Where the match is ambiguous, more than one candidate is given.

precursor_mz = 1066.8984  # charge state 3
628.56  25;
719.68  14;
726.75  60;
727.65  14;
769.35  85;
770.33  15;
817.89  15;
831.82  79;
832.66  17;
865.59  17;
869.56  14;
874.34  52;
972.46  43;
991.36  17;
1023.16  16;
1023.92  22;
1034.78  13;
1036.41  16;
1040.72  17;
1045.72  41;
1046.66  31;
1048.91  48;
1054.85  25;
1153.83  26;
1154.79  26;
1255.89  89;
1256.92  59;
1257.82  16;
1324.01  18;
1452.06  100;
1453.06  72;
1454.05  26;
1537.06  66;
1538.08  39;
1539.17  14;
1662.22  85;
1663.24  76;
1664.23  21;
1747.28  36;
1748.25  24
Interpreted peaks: 1045.72 y9, 1255.89 y11, 628.56 y11²⁺, 1452.06 y13, 726.75 y13²⁺, 1662.22 y15, 831.82 y15²⁺, 1023.16 y19²⁺, 869.56 b7, 1054.85 b9, 1153.83 b10, 1324.01 b12, 719.68 b13²⁺, 1537.06 b14, 769.35 b14²⁺, 817.89 b15²⁺, 1747.28 b16, 874.34 b16²⁺, 972.46 b18²⁺, 1046.66 y9 iso1, 1256.92 y11 iso1, 1453.06 y13 iso1, 1538.08 b14 iso1, 1663.24 y15 iso1, 1748.25 b16 iso1
Assignment: FQHEIDVGQVGINVPIPVPLPFFSFTGSR selected as M+1
Conf.: 40%
Close rivals: FQHEIDVGQVGIN(deam)VPIPVPLPFFSFTGSR (prob. 20%); FQHEIDVGQ(deam)VGINVPIPVPLPFFSFTGSR (prob. 20%)

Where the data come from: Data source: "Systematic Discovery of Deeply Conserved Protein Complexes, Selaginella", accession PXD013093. Organism: Selaginella moellendorffii. For digestion, trypsin was used. Mass spectrometer: Orbitrap Fusion Lumos. Fragment masses are of low resolution, good to about 0.5 m/z.